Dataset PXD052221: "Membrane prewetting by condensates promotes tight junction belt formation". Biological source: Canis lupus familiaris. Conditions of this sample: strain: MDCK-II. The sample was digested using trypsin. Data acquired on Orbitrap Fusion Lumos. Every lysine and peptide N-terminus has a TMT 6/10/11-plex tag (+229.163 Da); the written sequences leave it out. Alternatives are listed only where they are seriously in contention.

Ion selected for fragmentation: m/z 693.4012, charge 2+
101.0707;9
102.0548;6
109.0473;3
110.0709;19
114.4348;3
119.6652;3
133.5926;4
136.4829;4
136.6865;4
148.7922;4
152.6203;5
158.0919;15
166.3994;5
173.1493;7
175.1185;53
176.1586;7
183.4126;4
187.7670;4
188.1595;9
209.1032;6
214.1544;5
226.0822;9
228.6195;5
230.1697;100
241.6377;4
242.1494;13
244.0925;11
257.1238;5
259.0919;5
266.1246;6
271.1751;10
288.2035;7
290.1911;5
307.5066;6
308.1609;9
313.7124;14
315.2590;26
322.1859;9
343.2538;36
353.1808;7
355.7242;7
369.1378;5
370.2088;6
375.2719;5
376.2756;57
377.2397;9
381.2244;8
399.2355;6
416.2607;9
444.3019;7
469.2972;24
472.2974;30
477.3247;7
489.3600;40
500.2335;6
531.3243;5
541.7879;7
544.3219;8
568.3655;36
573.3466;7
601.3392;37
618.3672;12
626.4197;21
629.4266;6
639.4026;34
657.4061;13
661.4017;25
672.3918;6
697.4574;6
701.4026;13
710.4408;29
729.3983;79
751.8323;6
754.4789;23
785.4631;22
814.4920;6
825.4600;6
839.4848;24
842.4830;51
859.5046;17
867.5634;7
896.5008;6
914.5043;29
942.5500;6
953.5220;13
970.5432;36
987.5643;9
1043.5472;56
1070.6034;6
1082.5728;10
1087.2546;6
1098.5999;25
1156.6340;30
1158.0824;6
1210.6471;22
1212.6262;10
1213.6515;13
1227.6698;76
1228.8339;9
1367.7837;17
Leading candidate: LEEQLQQIR, 0.99
Mods: only the fixed ones
Theoretical neutral mass: 1384.7877 Da
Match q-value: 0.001
Observed mass: 1384.788 Da
Ion assignments: immonium Q at 101.0707; immonium E at 102.0548; y1-NH3 at 158.0919; y1 at 175.1185; tag ion at 230.1697; y2-NH3 at 271.1751; y2 at 288.2035; a1 at 315.2590; b1 at 343.2538; int(QLQ) at 370.2088; y3-NH3 at 399.2355; y3 at 416.2607; a2 at 444.3019; b2 at 472.2974; int(EEQL) at 500.2335; y4 at 544.3219; a3 at 573.3466; b3 at 601.3392; y5 at 657.4061; a4 at 701.4026; b4 at 729.3983; y6 at 785.4631; a5 at 814.4920; b5-NH3 at 825.4600; b5 at 842.4830; y7-H2O at 896.5008; y7 at 914.5043; a6 at 942.5500; b6-NH3 at 953.5220; b6 at 970.5432; y8 at 1043.5472; a7 at 1070.6034; b7 at 1098.5999